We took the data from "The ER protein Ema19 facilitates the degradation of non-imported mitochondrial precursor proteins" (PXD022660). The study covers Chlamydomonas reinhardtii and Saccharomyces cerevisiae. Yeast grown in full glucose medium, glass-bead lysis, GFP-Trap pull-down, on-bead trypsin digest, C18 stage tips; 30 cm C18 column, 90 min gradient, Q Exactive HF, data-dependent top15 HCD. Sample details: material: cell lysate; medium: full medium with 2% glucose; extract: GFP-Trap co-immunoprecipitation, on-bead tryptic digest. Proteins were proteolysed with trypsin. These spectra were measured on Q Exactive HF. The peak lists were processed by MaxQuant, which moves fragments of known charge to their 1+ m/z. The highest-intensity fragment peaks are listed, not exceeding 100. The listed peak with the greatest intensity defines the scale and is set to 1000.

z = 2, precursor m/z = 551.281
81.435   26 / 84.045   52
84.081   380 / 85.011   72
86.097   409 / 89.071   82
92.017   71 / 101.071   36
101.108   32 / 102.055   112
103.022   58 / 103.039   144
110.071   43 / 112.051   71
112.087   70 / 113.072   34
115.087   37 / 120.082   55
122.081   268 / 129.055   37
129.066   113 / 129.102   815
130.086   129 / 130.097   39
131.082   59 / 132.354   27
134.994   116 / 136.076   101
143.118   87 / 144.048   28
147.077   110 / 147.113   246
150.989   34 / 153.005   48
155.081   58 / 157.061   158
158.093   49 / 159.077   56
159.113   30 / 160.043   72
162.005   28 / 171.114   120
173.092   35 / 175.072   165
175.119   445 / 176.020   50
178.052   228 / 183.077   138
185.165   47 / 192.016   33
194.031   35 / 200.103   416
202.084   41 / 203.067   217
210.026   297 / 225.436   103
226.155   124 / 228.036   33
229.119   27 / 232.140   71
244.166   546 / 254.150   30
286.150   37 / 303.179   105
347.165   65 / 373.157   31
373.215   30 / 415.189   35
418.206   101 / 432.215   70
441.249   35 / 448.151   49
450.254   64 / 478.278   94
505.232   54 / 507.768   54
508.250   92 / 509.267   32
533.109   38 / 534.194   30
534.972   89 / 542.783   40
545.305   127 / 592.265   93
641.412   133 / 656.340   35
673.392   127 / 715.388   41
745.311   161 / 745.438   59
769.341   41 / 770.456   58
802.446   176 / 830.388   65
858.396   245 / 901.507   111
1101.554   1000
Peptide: SDEEQRIPK 99%
Modifications: none
Chemical formula: C45H76N14O18
Explained intensity: 45%
Bonds covered: 7 of 8
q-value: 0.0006
Order not shown by the fragments: Q5-R6
Identified fragments: {"immonium E-H2O": 84.045, "immonium K-NH3": 84.081, "immonium L/I": 86.097, "immonium Q": 101.071, "immonium K": 101.108, "immonium E": 102.055, "immonium R-NH3": 112.087, "y1-H2O+": 129.102, "y1-NH3+": 130.086, "y1+": 147.113, "a2+": 175.072, "b2+": 203.067, "y2-H2O+": 226.155, "y2+": 244.166, "b6++": 373.157, "y7-H2O++": 441.249, "y7++": 450.254, "y8++": 507.768, "y5+": 641.412, "b6+": 745.311, "y6+": 770.456, "b7+": 858.396, "prec+": 1101.554}